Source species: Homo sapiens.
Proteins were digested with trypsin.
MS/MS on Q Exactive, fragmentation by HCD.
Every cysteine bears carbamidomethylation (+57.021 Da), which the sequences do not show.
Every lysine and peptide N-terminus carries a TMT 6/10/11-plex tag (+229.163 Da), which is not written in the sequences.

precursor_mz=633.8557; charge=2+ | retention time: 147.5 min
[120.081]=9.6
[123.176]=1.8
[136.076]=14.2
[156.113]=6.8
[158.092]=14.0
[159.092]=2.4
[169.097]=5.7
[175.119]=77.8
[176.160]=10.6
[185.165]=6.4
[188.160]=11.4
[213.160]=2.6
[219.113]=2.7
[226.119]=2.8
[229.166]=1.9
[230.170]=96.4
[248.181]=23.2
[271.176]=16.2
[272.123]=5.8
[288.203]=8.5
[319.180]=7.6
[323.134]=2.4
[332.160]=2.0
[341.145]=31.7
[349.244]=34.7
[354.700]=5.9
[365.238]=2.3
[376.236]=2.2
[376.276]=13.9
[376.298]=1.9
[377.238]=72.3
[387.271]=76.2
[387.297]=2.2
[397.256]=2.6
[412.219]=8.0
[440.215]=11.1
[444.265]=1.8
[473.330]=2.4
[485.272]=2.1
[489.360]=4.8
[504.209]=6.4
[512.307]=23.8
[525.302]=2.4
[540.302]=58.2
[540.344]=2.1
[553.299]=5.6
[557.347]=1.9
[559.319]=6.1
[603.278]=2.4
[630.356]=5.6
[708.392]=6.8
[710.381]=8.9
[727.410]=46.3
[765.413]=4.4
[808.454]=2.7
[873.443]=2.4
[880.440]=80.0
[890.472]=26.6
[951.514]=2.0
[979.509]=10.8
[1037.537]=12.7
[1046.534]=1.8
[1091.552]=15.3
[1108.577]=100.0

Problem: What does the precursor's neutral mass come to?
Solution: Applying (m/z − 1.00728) × 2 yields 1265.697 Da.

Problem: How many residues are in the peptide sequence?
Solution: Residues: 9.

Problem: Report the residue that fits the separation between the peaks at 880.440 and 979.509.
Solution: The match is valine (V): gap 99.069, residue mass 99.068.

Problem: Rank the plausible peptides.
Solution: FYPAGDVLR
Reliability: 99%

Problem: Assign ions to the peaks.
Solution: 120.081 imm(F), 136.076 imm(Y), 158.092 y1-NH3, 169.097 int PA, 175.119 y1, 185.165 int VL-CO, 213.160 int VL, 226.119 int PAG, 230.170 intact tag, 271.176 y2-NH3, 272.123 int GDV, 288.203 y2, 332.160 int YPA, 341.145 int PAGD, 349.244 a1, 377.238 b1, 387.271 y3, 440.215 int PAGDV, 485.272 y4-NH3, 512.307 a2, 540.302 b2, 553.299 int PAGDVL, 559.319 y5, 630.356 y6, 708.392 b4, 710.381 y7-NH3, 727.410 y7, 765.413 b5, 873.443 y8-NH3, 880.440 b6, 890.472 y8, 951.514 a7, 979.509 b7

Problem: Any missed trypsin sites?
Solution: Count: 0.